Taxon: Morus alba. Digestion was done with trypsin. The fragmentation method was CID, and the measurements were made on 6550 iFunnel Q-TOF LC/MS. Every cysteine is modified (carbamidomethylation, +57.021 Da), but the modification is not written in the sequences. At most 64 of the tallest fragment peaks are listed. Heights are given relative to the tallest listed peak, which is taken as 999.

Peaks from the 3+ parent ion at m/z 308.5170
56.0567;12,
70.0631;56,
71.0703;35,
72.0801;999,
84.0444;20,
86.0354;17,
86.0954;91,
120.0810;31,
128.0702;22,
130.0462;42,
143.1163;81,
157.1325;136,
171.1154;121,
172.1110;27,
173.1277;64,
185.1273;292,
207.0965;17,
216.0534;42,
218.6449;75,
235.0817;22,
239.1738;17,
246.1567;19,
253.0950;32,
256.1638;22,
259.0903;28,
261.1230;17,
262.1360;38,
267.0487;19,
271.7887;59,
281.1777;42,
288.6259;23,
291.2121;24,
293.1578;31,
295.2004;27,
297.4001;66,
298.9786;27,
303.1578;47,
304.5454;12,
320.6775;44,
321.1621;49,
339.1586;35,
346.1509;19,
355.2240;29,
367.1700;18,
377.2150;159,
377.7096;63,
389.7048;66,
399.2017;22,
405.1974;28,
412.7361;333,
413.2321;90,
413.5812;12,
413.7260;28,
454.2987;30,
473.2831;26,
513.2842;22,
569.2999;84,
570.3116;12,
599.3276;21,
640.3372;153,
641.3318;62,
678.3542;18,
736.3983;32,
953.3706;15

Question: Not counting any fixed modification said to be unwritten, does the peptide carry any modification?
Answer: Nope.

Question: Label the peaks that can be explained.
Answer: {"Imm-V": 72.0801, "y8^2+": 412.7361, "internal AL": 185.1273, "y7^2+": 377.2150, "y6": 640.3372, "internal AL-CO": 157.1325, "b2": 171.1154, "Imm-L/I": 86.0954, "y5": 569.2999, "a2": 143.1163, "y6^2+": 320.6775, "y2": 262.1360, "internal HD": 253.0950, "y7-NH3": 736.3983, "internal ALA": 256.1638, "y3": 399.2017}

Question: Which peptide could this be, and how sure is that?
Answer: VALAGLHDK
How sure: very strong, 98%